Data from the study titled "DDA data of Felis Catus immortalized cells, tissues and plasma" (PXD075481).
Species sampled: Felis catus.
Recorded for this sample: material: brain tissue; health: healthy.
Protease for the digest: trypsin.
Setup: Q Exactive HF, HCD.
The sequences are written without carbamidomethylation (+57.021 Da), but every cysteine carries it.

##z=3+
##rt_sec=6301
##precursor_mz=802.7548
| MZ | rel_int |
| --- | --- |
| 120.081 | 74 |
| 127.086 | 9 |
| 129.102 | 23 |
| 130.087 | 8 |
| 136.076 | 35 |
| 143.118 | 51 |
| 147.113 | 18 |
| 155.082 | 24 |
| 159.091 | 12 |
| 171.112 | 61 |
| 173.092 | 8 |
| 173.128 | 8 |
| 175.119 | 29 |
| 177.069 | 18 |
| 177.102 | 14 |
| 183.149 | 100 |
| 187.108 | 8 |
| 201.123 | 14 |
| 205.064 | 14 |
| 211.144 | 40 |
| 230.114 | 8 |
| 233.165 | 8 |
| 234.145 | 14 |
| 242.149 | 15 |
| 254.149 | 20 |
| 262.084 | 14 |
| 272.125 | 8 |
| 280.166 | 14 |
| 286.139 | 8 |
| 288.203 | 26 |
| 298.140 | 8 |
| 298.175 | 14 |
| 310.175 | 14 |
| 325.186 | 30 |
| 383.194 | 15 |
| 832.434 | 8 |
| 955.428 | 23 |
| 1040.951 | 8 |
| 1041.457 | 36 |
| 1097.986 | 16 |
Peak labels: 147.113 -> y1+, 310.175 -> y2+, 171.112 -> b2+, 242.149 -> b3+, 129.102 -> y1-H2O+, 130.087 -> y1-NH3+, 325.186 -> b4-H2O+, 143.118 -> a2+, 254.149 -> int. VGP, 280.166 -> int. PIS-H2O, 298.175 -> int. PIS, 120.081 -> imm. F, 136.076 -> imm. Y
Best hit: AVATVGPISVAIDAGHQSFQFYK (60%) / something else (40%)
Neutral mass: 2405.243 Da